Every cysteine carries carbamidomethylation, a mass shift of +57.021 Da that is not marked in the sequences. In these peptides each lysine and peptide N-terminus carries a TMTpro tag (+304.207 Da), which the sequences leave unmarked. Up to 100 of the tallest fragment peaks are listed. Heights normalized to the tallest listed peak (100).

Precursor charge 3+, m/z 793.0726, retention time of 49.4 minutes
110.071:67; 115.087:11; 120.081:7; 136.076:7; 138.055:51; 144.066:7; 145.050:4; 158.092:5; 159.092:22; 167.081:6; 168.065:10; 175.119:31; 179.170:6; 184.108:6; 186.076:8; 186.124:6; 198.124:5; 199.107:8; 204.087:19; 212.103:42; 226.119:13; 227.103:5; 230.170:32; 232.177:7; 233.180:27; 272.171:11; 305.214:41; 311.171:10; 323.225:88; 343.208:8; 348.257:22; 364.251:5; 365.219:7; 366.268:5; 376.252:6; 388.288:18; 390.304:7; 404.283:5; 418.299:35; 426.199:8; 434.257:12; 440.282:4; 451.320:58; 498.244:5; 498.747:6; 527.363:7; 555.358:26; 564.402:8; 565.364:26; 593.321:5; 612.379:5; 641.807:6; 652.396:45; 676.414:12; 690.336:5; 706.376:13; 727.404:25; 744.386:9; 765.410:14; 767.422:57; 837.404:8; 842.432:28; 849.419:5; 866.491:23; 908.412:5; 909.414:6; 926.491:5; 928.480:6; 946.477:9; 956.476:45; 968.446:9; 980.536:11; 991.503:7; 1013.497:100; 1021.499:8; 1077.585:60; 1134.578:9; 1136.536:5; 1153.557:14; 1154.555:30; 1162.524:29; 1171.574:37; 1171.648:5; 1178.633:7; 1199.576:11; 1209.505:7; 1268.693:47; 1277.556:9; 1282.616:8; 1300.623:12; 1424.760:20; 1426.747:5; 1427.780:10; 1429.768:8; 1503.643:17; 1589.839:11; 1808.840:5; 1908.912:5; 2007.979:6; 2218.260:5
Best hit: LHGDDNGWTPNVDSNK
Conf.: very high
Close rivals: nothing close
Backbone bonds with an ion: 15 of 15
Protein: Neuropilin-2 (Nrp2, O35276)
Species: Rattus norvegicus
Order taken from the database: none
Matched peaks: {"y1": 451.320, "y2": 565.364, "y3": 652.396, "y4": 767.422, "y5": 866.491, "y6": 980.536, "y7": 1077.585, "y8": 1178.633, "b1": 418.299, "b2": 555.358, "b3": 612.379, "b4": 727.404, "b5": 842.432, "b6": 956.476, "b7": 1013.497, "b8": 1199.576, "b9": 1300.623, "b7-H2O(2+)": 498.244, "b9-H2O": 1282.616, "b9-H2O(2+)": 641.807, "b10-H2O(2+)": 690.336, "a1": 390.304, "a2": 527.363, "a6": 928.480, "a8": 1171.574, "internal-PN-CO": 184.108, "internal-TP": 199.107, "internal-PN": 212.103, "internal-PNV": 311.171, "internal-PNVD": 426.199, "H immonium": 110.071, "W immonium": 159.092, "tag ion": 305.214, "b7-H2O(2+) M+1": 498.747}

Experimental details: Organism: Rattus norvegicus. Sample details: material: hippocampus; time: aged (70 weeks old at start); tmt mix: ethanol gavage and water gavage rats; fraction: 21. The digesting enzyme was trypsin. Spectrometer: Q Exactive HF.